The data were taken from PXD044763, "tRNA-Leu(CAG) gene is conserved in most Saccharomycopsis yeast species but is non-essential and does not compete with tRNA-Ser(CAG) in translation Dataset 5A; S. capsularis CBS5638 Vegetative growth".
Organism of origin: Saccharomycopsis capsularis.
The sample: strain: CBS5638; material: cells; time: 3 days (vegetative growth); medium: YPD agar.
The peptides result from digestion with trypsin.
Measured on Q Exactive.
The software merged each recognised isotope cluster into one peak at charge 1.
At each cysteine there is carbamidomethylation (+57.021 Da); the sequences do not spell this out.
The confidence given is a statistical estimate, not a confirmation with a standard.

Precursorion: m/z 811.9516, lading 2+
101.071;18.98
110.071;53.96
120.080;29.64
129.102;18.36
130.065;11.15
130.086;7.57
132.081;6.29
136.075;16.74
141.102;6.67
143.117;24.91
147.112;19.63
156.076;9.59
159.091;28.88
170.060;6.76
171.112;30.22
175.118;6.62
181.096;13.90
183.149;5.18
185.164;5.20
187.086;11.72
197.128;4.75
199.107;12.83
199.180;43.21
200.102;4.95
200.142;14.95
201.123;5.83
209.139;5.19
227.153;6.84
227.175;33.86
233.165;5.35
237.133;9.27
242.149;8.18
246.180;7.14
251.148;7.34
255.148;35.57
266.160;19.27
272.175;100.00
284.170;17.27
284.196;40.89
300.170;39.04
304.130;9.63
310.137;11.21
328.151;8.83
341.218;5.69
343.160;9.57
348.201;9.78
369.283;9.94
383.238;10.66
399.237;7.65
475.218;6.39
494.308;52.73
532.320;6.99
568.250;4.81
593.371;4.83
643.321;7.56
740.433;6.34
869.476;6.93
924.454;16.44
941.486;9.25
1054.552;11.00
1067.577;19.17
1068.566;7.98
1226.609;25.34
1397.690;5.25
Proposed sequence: LLGIGDIQGLMEHVK
Conf.: 99%
Modified residues: none
Theoretical neutral mass: 1621.8862 Da
Mass error: +1.5 ppm
Matched intensity: 32%
Cleavages seen: 8 of 14
Protein match: Signal recognition particle 54 kDa protein (DASC09_024530, A0AAV5QLT4)
Precursor neutral mass: 1621.889 Da
Order not fixed by the main ion series: G5-I7, Q8-L10, M11-E12
Fragment assignments:
* 101.071 = Imm-Q
* 110.071 = Imm-H
* 129.102 = y1-H2O
* 130.086 = y1-NH3
* 147.112 = y1
* 199.180 = a2
* 227.175 = b2
* 246.180 = y2
* 284.196 = b3
* 341.218 = int LGIG
* 343.160 = int GIGD
* 383.238 = y3
* 643.321 = y5
* 924.454 = y8-NH3
* 941.486 = y8
* 1226.609 = y11